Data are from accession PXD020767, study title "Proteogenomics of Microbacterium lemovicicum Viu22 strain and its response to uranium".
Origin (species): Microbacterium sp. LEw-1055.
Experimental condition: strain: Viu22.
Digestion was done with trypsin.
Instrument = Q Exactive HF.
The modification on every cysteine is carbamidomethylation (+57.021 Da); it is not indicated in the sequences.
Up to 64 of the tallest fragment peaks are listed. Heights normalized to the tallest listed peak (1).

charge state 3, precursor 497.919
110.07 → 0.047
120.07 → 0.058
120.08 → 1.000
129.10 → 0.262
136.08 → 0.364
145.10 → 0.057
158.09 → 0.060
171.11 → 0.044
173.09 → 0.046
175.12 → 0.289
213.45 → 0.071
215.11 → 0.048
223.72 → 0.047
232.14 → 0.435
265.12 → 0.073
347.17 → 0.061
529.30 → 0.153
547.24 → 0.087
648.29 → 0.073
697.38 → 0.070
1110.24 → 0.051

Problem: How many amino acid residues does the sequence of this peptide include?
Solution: A total of 14 residues.

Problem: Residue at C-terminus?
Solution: Arginine (R)

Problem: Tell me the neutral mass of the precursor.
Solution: The expression (m/z − 1.00728) × 3 evaluates to 1490.735 Da.

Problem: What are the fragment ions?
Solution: 175.12: y1 +R, 232.14: y2 +G, 347.17: y3 +D, 547.24: y5 +AE, 648.29: y6 +T, 529.30: b5, 697.38: b7 +PA, 158.09: y1-NH3, 215.11: y2-NH3, 145.10: int. TA-CO, 173.09: int. TA, 120.08: imm(F)

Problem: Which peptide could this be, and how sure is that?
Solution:
- KVVSDPAFTAEDGR (99%)

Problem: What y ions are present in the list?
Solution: y1, y2, y3, y5 and y6.

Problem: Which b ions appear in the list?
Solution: b5 and b7.

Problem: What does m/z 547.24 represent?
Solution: The m/z 547.24 peak is y5, meaning the last 5 residues (AEDGR), charge 1+.